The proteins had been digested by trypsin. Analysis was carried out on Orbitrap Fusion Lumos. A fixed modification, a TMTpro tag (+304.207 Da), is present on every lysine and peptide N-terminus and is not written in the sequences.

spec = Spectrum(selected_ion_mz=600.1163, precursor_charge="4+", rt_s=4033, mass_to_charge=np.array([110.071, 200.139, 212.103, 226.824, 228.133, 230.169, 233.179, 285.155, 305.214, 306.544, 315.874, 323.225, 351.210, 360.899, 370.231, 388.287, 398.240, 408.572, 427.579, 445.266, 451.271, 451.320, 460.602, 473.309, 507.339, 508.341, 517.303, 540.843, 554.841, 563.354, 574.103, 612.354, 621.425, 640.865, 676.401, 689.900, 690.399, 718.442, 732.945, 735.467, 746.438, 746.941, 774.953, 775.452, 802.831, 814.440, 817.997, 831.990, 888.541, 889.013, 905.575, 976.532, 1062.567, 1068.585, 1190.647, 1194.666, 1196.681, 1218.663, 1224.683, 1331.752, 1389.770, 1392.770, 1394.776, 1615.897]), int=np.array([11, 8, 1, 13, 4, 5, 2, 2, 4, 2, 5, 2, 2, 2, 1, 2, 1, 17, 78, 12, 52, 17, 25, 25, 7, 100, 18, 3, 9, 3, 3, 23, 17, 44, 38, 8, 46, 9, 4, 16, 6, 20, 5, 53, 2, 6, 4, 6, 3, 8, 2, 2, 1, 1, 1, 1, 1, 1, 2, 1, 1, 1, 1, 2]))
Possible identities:
1. KAHYDGVLGINIGK	near certain
Matched intensity: 74%; Bond coverage: 11 of 13; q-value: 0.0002; Precursor neutral mass: 2396.436 Da; Order not fixed by the main ion series: K1-H3
Fragment matches:
- 110.071: imm H
- 200.139: internal-IN-CO
- 228.133: internal-IN
- 285.155: internal-GIN
- 305.214: intact tag
- 315.874: b3^3
- 370.231: b4^3
- 398.240: internal-LGIN
- 408.572: b5^3
- 427.579: b6^3
- 451.320: y1
- 460.602: b7^3
- 473.309: b3^2
- 508.341: y2
- 517.303: b9^3
- 554.841: b4^2
- 612.354: b5^2
- 621.425: y3
- 640.865: b6^2
- 690.399: b7^2
- 718.442: y4-NH3
- 735.467: y4
- 746.941: b8^2
- 775.452: b9^2
- 831.990: b10^2
- 888.541: y6-NH3
- 889.013: b11^2
- 905.575: y6